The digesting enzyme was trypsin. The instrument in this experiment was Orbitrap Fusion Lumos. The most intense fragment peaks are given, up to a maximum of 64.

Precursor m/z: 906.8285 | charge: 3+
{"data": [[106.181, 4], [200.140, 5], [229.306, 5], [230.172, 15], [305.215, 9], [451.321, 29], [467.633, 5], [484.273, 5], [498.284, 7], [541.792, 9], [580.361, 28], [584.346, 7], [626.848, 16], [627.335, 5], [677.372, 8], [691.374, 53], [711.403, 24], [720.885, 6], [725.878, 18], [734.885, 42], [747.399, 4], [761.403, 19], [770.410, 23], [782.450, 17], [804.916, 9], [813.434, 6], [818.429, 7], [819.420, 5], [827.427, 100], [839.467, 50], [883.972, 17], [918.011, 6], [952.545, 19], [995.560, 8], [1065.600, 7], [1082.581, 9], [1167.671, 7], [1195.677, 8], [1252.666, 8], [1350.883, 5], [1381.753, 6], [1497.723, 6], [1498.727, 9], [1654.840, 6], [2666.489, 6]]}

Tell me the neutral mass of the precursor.
With 1.00728 as the proton mass, (m/z − 1.00728) × 3 = 2717.464 Da.

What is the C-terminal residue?
K = lysine.

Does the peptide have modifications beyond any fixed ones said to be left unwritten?
Affirmative: a TMTpro tag on the N-terminus and a TMTpro tag on K19.

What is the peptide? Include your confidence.
#1 (+304.21)-RYIEESIGESANLLGAMEK(+304.21) (99%)

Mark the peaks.
827.427	b12^2+
691.374	b9^2+
839.467	y5
734.885	b10^2+
451.321	y1
580.361	y2
711.403	y3
770.410	b11^2+
761.403	b11-H2O^2+
952.545	y6
725.878	b10-H2O^2+
883.972	b13^2+
782.450	y4
626.848	b8^2+
305.215	intact tag
541.792	b6^2+
1082.581	b6
995.560	b5
1252.666	b8
1195.677	b7
818.429	b12-H2O^2+
1167.671	a7
498.284	b5^2+
1381.753	b9

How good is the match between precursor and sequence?
Error +3.0 ppm vs. calculated m/z 906.8258.

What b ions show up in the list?
b5, b6, b7, b8, b9, b10, b11, b12 and b13.

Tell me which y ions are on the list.
y1, y2, y3, y4, y5 and y6.

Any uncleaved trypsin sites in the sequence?
The sequence shows 1: after R1.